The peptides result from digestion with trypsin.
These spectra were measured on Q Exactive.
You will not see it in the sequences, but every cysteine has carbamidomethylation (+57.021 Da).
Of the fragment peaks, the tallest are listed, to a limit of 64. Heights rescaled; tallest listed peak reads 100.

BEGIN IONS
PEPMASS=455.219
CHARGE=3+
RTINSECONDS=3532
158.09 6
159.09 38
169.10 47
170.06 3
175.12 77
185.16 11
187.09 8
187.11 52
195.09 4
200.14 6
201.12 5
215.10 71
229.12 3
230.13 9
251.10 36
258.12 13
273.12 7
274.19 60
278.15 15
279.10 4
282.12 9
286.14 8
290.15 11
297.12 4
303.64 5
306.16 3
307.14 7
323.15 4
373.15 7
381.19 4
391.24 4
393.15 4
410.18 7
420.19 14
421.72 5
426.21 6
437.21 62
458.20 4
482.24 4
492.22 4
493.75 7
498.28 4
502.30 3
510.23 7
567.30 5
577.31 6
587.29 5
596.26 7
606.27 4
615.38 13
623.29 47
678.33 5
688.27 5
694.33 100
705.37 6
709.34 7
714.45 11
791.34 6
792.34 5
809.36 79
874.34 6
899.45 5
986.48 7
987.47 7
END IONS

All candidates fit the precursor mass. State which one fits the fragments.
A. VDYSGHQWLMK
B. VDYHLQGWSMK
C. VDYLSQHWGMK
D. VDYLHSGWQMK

Chosen: A (VDYSGHQWLMK).

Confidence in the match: 0.99
Peak identities:
- imm(W), 159.09
- a2+, 187.11
- b2+, 215.10
- y2+, 278.15
- int(SGH), 282.12
- int(GHQ), 323.15
- y3+, 391.24
- int(SGHQ), 410.18
- y6++, 421.72
- y8++, 493.75
- y4+, 577.31
- y5+, 705.37
- y7+, 899.45
- y8+, 986.48